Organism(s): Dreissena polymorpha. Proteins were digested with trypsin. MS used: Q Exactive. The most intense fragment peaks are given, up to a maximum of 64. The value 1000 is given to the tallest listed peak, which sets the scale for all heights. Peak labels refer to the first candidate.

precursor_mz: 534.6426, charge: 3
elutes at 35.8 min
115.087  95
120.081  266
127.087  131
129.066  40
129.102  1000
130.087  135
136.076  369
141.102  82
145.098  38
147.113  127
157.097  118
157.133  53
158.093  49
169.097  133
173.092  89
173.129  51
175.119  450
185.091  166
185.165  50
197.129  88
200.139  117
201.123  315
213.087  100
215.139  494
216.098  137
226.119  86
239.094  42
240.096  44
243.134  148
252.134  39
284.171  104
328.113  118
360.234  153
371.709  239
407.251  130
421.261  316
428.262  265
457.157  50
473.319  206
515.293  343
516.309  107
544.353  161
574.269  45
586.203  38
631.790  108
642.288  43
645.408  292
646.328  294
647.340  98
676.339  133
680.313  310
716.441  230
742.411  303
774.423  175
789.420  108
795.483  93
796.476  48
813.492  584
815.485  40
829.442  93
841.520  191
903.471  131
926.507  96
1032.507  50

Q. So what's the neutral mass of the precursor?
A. 1600.906 Da, where the mass equals 3 times (m/z − 1.00728).

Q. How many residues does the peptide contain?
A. 15 residues.

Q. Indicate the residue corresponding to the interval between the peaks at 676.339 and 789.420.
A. Spacing 113.081 -> leucine or isoleucine (L/I), residue mass 113.084.

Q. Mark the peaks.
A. 175.119 y1 +R, 360.234 y3 +GK, 473.319 y4 +I, 544.353 y5 +A, 645.408 y6 +T, 716.441 y7 +A, 813.492 y8 +P, 407.251 y8 2+, 200.139 b2 +AK, 676.339 b6, 789.420 b7 +L, 158.093 y1-NH3, 795.483 y8-H2O, 796.476 y8-NH3, 120.081 imm. F

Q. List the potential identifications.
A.
1) AKFNTNLPATAIGKR | 98%
Probably mixed in: LEPDDEEKMSPVGR/3 at m/z 534.59, with 243.134 b2, 428.262 y4, 515.293 y5, 774.423 y7, 903.471 y8, 1032.507 y9